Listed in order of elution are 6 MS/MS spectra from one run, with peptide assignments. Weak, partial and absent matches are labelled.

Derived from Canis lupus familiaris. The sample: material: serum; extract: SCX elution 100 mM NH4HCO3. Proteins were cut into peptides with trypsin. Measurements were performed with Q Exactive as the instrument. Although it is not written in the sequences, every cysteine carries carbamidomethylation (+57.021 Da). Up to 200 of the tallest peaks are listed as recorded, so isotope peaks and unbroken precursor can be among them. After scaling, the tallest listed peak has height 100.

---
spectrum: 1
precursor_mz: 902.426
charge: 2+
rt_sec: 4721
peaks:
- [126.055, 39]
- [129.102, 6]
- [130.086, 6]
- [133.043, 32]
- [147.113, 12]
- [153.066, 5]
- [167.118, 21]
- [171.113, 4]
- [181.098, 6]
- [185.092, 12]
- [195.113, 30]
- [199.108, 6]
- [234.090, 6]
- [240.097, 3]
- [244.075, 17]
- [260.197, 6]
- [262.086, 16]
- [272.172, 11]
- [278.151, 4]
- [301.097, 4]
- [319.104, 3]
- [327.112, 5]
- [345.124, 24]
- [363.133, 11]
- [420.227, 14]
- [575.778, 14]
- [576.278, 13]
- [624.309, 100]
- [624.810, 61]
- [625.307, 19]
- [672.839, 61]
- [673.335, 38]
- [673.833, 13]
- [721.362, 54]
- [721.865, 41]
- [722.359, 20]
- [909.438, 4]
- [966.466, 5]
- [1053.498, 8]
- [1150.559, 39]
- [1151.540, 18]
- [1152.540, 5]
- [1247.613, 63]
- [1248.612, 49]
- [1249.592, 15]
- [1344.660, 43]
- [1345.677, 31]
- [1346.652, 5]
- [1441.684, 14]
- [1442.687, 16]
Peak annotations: 147.113 -> y1+ +K; 260.197 -> y2+ +L; 420.227 -> y3+ +C; 909.438 -> y7+; 966.466 -> y8+ +G; 1053.498 -> y9+ +S; 1150.559 -> y10+ +P; 575.778 -> y10++; 1247.613 -> y11+ +P; 624.309 -> y11++; 1344.660 -> y12+ +P; 672.839 -> y12++; 721.362 -> y13++ +P; 262.086 -> b2+ +CT; 363.133 -> b3+ +T; 129.102 -> y1-H2O+; 130.086 -> y1-NH3+; 244.075 -> b2-H2O+; 345.124 -> b3-H2O+; 133.043 -> a1+; 234.090 -> a2+; 167.118 -> int PP-CO; 171.113 -> int TP-CO; 181.098 -> int TP-H2O; 185.092 -> int PS; 195.113 -> int PP; 199.108 -> int TP; 576.278 -> y10++ M+1; 624.810 -> y11++ M+1; 625.307 -> y11++ M+2; 673.335 -> y12++ M+1; 673.833 -> y12++ M+2; 721.865 -> y13++ M+1; 1248.612 -> y11+ M+1
Matches:
1) CTTPPPPSGPTYQCLK, 99%

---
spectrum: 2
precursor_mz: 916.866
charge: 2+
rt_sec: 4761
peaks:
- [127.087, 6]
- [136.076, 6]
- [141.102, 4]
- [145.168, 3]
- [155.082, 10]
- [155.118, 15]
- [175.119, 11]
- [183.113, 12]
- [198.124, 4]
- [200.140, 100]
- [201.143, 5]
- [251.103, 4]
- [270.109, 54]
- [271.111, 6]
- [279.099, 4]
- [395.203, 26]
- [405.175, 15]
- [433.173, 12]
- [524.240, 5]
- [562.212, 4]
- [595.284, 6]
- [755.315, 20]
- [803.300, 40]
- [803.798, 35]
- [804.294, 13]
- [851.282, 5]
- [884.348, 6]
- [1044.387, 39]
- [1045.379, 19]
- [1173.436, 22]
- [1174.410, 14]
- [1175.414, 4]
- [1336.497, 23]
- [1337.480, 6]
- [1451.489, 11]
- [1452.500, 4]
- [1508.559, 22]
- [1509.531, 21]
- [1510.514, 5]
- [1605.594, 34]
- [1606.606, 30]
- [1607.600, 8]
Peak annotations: 175.119 -> y1+ +R; 395.203 -> y3+ +GY; 524.240 -> y4+ +E; 595.284 -> y5+ +A; 755.315 -> y6+ +C; 884.348 -> y7+ +E; 1044.387 -> y8+ +C; 1173.436 -> y9+ +E; 1336.497 -> y10+ +Y; 1605.594 -> y13+ +PGD; 803.300 -> y13++; 200.140 -> a2+; 127.087 -> int PG-CO; 155.082 -> int PG; 251.103 -> int DY-CO; 270.109 -> int PGD; 279.099 -> int DY; 433.173 -> int PGDY; 562.212 -> int PGDYE; 136.076 -> imm Y; 201.143 -> a2+ M+1; 271.111 -> int PGD M+1; 803.798 -> y13++ M+1; 804.294 -> y13++ M+2; 1606.606 -> y13+ M+1; 1607.600 -> y13+ M+2
Matches:
1) NIPGDYECECAEGYR, 99%

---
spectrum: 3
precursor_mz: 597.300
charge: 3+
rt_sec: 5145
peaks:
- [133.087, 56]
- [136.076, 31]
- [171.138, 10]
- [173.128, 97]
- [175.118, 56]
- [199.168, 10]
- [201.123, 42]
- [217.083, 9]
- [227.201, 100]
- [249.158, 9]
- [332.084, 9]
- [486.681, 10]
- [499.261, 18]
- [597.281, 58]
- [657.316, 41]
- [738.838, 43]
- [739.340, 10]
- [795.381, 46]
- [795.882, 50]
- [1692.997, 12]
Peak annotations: 175.118 -> y1+ +R; 499.261 -> y9++; 657.316 -> y12++ +DNS; 738.838 -> y13++ +Y; 795.381 -> y14++ +I; 201.123 -> b2+ +TV; 173.128 -> a2+; 136.076 -> imm Y; 739.340 -> y13++ M+1; 795.882 -> y14++ M+1
Matches:
1) TVIYDNSNRPSGVPDR, 90%

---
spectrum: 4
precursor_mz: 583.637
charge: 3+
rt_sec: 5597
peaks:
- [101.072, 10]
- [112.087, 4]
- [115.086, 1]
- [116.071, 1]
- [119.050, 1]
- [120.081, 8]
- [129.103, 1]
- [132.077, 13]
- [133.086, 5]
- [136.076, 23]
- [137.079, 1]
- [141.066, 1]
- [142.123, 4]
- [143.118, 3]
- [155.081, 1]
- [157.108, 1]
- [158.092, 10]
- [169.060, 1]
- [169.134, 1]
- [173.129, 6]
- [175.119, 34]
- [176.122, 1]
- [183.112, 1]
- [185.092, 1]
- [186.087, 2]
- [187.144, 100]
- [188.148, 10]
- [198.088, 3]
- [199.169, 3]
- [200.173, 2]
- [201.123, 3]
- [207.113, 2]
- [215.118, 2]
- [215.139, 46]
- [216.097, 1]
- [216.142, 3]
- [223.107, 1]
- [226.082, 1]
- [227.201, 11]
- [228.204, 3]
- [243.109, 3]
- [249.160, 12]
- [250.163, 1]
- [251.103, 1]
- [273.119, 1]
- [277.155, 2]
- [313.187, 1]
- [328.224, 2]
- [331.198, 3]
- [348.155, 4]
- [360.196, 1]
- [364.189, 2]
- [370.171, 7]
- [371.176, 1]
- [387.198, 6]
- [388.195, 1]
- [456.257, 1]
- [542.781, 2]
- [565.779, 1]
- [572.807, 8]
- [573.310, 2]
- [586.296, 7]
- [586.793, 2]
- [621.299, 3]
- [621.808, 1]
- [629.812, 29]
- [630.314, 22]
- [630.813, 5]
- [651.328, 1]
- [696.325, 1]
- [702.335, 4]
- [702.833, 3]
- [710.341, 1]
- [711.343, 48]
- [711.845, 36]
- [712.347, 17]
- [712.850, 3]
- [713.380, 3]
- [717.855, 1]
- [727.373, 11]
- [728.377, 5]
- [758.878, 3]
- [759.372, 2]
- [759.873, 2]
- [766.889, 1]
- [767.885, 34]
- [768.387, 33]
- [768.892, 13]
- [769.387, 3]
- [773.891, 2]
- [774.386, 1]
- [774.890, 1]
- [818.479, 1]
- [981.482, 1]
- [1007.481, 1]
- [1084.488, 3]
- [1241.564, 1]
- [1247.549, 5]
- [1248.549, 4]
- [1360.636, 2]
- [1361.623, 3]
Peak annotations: 175.119 -> y1+ +R; 387.198 -> y3+ +PD; 727.373 -> y7+; 364.189 -> y7++; 542.781 -> y10++ +SNR; 586.296 -> y11++ +S; 629.812 -> y12++ +S; 711.343 -> y13++ +Y; 767.885 -> y14++ +I; 215.139 -> b2+ +TL; 328.224 -> b3+ +I; 157.108 -> y1-H2O+; 158.092 -> y1-NH3+; 273.119 -> y2-NH3+; 370.171 -> y3-NH3+; 710.341 -> y7-NH3+; 621.299 -> y12-NH3++; 702.335 -> y13-H2O++; 758.878 -> y14-H2O++; 187.144 -> a2+; 185.092 -> int PS; 223.107 -> int YS-CO; 249.160 -> int IY-CO; 251.103 -> int YS; 277.155 -> int IY; 112.087 -> imm R-NH3; 136.076 -> imm Y; 137.079 -> imm Y M+1; 176.122 -> y1+ M+1; 188.148 -> a2+ M+1; 216.142 -> b2+ M+1; 250.163 -> int IY-CO M+1; 371.176 -> y3-NH3+ M+1; 586.793 -> y11++ M+1; 630.314 -> y12++ M+1; 630.813 -> y12++ M+2; 702.833 -> y13-H2O++ M+1; 711.845 -> y13++ M+1; 712.347 -> y13++ M+2; 712.850 -> y13++ M+3; 728.377 -> y7+ M+1; 768.387 -> y14++ M+1; 768.892 -> y14++ M+2; 769.387 -> y14++ M+3
Matches:
1) TLIYSSSNRPSGVPDR, 65%
2) TIIYSSSNRPSGVPDR, 30%

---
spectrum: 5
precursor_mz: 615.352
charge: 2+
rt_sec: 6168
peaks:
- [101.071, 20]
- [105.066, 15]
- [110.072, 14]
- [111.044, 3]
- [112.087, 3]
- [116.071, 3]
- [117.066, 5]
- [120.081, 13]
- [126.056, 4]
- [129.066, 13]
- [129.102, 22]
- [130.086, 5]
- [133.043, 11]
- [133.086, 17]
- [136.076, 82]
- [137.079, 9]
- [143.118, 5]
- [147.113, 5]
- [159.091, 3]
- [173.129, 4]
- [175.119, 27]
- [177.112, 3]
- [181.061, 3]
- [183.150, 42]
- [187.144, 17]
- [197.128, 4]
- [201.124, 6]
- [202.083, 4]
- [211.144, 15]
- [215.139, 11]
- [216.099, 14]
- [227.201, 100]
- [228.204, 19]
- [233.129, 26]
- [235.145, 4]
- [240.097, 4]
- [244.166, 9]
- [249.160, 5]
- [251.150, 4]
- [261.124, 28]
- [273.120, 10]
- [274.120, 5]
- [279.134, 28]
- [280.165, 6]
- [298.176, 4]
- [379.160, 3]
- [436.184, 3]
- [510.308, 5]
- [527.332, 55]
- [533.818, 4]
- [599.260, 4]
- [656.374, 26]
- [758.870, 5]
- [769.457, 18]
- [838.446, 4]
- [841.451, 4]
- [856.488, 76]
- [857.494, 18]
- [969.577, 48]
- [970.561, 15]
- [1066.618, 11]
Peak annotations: 175.119 -> y1+ +R; 527.332 -> y5+; 656.374 -> y6+ +E; 769.457 -> y7+ +I; 856.488 -> y8+ +S; 969.577 -> y9+ +L; 1066.618 -> y10+ +P; 533.818 -> y10++; 261.124 -> b2+ +YP; 510.308 -> y5-NH3+; 233.129 -> a2+; 173.129 -> int LS-CO; 183.150 -> int PL-CO; 197.128 -> int PV; 201.124 -> int LS; 211.144 -> int PL; 280.165 -> int PLS-H2O; 298.176 -> int PLS; 112.087 -> imm R-NH3; 136.076 -> imm Y; 137.079 -> imm Y M+1; 857.494 -> y8+ M+1
Matches:
1) YPLSIEPVGVR, 99%

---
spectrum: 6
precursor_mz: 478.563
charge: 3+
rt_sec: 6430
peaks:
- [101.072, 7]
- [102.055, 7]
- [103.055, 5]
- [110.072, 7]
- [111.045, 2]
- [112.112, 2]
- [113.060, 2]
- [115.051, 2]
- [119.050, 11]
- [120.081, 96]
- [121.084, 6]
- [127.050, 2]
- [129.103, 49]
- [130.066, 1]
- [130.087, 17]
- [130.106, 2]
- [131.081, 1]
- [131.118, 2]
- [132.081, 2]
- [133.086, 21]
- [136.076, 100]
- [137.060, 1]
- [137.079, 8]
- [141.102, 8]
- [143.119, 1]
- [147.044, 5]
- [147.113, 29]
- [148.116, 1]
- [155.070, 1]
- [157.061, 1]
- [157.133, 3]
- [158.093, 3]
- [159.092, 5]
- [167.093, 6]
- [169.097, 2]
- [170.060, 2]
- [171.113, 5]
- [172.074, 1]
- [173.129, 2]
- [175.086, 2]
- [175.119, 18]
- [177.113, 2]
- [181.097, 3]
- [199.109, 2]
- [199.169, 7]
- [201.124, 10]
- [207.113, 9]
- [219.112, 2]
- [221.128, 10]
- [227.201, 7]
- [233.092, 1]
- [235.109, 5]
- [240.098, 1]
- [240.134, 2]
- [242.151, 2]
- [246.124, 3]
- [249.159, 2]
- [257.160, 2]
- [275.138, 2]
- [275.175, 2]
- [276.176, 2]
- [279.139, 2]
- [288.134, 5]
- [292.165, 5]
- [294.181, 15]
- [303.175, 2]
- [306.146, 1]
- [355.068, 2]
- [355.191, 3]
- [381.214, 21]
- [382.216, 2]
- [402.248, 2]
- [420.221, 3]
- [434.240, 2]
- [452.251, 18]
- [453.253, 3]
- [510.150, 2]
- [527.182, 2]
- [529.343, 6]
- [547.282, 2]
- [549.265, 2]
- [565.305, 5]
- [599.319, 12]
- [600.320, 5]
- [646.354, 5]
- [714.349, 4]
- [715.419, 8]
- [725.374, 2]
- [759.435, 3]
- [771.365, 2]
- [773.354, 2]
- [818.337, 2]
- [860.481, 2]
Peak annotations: 147.113 -> y1+ +K; 294.181 -> y2+ +F; 381.214 -> y3+ +S; 452.251 -> y4+ +A; 599.319 -> y5+ +F; 714.349 -> y6+ +D; 771.365 -> y7+ +G; 292.165 -> b2+ +YK; 420.221 -> b3+ +Q; 549.265 -> b4+ +E; 275.138 -> b4++; 129.103 -> y1-H2O+; 130.087 -> y1-NH3+; 434.240 -> y4-H2O+; 818.337 -> b7-NH3+; 207.113 -> int SF-CO; 219.112 -> int FA; 235.109 -> int SF; 257.160 -> int KQ; 288.134 -> int FAS-H2O; 306.146 -> int FAS; 101.072 -> imm Q; 102.055 -> imm E; 120.081 -> imm F; 136.076 -> imm Y; 121.084 -> imm F M+1; 130.106 -> y1-H2O+ M+1; 137.079 -> imm Y M+1; 148.116 -> y1+ M+1; 382.216 -> y3+ M+1; 453.253 -> y4+ M+1; 600.320 -> y5+ M+1
Matches:
1) YKQENGDFASFK, 99%